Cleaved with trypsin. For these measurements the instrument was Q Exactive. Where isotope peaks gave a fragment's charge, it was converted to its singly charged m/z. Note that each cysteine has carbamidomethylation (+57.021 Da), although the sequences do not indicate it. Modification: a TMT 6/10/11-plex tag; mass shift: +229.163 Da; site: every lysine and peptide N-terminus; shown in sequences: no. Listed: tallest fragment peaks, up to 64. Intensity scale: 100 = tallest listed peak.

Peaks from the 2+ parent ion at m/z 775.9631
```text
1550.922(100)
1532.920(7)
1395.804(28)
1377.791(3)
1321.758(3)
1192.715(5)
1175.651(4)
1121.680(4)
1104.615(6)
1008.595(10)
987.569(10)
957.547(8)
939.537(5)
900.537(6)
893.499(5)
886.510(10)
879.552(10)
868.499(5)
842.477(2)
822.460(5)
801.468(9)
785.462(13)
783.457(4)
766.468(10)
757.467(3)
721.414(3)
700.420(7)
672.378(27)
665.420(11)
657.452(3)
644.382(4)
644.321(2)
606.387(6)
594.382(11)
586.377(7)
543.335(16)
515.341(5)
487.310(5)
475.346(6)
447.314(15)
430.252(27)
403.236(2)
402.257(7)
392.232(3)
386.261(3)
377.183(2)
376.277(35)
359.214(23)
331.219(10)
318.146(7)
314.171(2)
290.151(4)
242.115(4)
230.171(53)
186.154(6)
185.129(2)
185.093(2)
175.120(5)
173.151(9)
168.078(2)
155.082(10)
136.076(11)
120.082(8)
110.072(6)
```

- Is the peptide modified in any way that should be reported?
  No reportable modification.

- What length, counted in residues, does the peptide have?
  10 amino acid residues.

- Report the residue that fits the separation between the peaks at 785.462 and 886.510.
  Measured gap 101.048 versus residue mass 101.048: a match to threonine (T).

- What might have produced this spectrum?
  EAIELTAFAK 99%

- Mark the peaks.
  120.08 = imm. F | 185.13 = internal-AI | 230.17 = tag ion | 290.15 = internal-AFA | 314.17 = internal-AIE | 331.22 = a1 | 359.21 = b1 | 376.28 = y1 | 402.26 = a2 | 430.25 = b2 | 447.31 = y2 | 515.34 = a3 | 543.34 = b3 | 594.38 = y3 | 644.38 = a4 | 665.42 = y4 | 672.38 = b4 | 757.47 = a5 | 766.47 = y5 | 785.46 = b5 | 868.50 = b6-H2O | 879.55 = y6 | 886.51 = b6 | 939.54 = b7-H2O | 957.55 = b7 | 1008.60 = y7 | 1104.62 = b8 | 1121.68 = y8 | 1175.65 = b9 | 1192.72 = y9 | 1550.92 = precursor

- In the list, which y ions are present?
  y1, y2, y3, y4, y5, y6, y7, y8 and y9.

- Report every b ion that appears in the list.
  b1, b2, b3, b4, b5, b6, b7, b8 and b9.

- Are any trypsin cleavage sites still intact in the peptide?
  The peptide contains none.